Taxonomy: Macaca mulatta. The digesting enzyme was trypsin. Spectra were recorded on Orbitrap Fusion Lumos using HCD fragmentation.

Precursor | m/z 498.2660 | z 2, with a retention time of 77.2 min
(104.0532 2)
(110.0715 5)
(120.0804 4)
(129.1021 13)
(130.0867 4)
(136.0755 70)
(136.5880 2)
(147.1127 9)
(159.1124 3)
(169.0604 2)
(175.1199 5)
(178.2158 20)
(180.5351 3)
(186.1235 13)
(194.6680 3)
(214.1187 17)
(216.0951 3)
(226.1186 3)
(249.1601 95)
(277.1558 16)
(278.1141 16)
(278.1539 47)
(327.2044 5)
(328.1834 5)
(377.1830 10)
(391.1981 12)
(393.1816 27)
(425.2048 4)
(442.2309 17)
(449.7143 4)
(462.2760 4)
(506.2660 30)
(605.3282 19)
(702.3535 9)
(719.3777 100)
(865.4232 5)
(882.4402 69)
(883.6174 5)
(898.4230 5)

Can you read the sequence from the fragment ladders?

The neutral mass calculated from the precursor m/z 498.2660 and charge 2+ is 994.517 Da.

y series, C-terminal end first, starting from the mass of water plus a proton (19.018):
y1 147.1127: +128.0949 = K
y2 278.1539: +131.0412 = M
y3 393.1816: +115.0277 = D
y4 506.2660: +113.0844 = L/I
y5 605.3282: +99.0622 = V
y6 719.3777: +114.0495 = N
y7 882.4402: +163.0625 = Y
MH+ exceeds the last y ion by 113.08, corresponding to L/I

b ladder, starting at 1.007 for a proton, read from the N-terminus:
b2 277.1558: +276.1485 = possibly L/I + Y
b3 391.1981: +114.0423 = N

This spectrum was matched to IYNVLDMK, which has a computed mass of 994.516 Da. Note that the steps do not separate L from I.

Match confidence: 99%
Assigned peaks:
Imm-M: 104.0532
y1-H2O: 129.1021
y1-NH3: 130.0867
Imm-Y: 136.0755
y1: 147.1127
int. NV-CO: 186.1235
int. NV: 214.1187
a2: 249.1601
b2: 277.1558
int. YN: 278.1141
y2: 278.1539
int. NVL: 327.2044
int. YNV: 377.1830
b3: 391.1981
y3: 393.1816
int. NVLD: 442.2309
y4: 506.2660
y5: 605.3282
y6-NH3: 702.3535
y6: 719.3777
y7: 882.4402